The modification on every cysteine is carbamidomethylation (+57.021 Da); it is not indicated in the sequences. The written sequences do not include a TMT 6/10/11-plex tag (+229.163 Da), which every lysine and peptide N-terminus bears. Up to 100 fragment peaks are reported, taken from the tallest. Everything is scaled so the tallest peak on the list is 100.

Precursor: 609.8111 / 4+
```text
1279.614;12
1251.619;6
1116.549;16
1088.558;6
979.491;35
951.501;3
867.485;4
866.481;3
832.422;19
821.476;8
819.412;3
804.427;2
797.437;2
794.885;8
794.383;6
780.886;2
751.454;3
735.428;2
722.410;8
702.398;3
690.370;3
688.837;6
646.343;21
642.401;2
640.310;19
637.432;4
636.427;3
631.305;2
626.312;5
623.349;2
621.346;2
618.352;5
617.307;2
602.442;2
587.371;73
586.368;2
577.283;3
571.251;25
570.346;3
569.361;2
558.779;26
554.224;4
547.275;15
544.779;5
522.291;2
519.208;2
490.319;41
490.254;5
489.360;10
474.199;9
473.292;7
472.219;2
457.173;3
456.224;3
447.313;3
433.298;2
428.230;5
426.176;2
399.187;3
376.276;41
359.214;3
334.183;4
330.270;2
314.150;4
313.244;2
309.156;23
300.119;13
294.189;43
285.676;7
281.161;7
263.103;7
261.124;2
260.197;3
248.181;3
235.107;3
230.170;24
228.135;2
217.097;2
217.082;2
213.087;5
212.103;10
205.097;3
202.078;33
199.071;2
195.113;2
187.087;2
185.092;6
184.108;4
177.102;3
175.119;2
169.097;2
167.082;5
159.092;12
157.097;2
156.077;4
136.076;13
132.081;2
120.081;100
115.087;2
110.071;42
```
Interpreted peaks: 376.276 (y1+ +K), 490.319 (y2+ +N), 587.371 (y3+ +P), 294.189 (y3++), 702.398 (y4+ +D), 359.214 (b1+ +E), 490.254 (b2+ +M), 547.275 (b3+ +G), 646.343 (b4+ +V), 832.422 (b5+ +W), 979.491 (b6+ +F), 1116.549 (b7+ +H), 558.779 (b7++), 1279.614 (b8+ +Y), 640.310 (b8++), 688.837 (b9++ +P), 794.383 (b11++ +PN), 473.292 (y2-NH3+), 569.361 (y3-H2O+), 570.346 (y3-NH3+), 285.676 (y3-NH3++), 631.305 (b8-H2O++), 618.352 (a4+), 804.427 (a5+), 951.501 (a6+), 1088.558 (a7+), 1251.619 (a8+), 157.097 (int. GV), 184.108 (int. PN-CO), 185.092 (int. DP-CO), 195.113 (int. PP), 212.103 (int. PN), 213.087 (int. DP), 235.107 (int. FD-CO), 261.124 (int. YP), 263.103 (int. FD), 309.156 (int. PPN), 456.224 (int. PPNF), 472.219 (int. YPPN), 474.199 (int. PNFD), 571.251 (int. PPNFD), 110.071 (immonium H), 120.081 (immonium F), 136.076 (immonium Y), 159.092 (immonium W), 230.170 (cleaved tag), 794.885 (b11++ M+1)
Best hit: EMGVWFHYPPNFDPNK
Chance of being right: 0.99
Modified residues: only the fixed ones
Calculated mass: 2435.2138 Da
Precursor mass error: +0.6 ppm
Backbone bonds with an ion: 14 of 15
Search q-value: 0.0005
Measured neutral mass: 2435.215 Da

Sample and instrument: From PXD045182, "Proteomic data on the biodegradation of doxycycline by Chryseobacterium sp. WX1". The analysed material came from Chryseobacterium sp. P567. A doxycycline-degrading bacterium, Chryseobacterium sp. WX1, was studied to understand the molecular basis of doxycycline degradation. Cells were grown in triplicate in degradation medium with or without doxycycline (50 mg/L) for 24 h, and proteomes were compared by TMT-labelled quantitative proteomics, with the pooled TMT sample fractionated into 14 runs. Experimental condition: strain: WX1; material: cells; time: 24 h; medium: doxycycline degradation medium. Digestion enzyme: trypsin. Mass spectrometer: Orbitrap Exploris 480. Fragmentation method: HCD.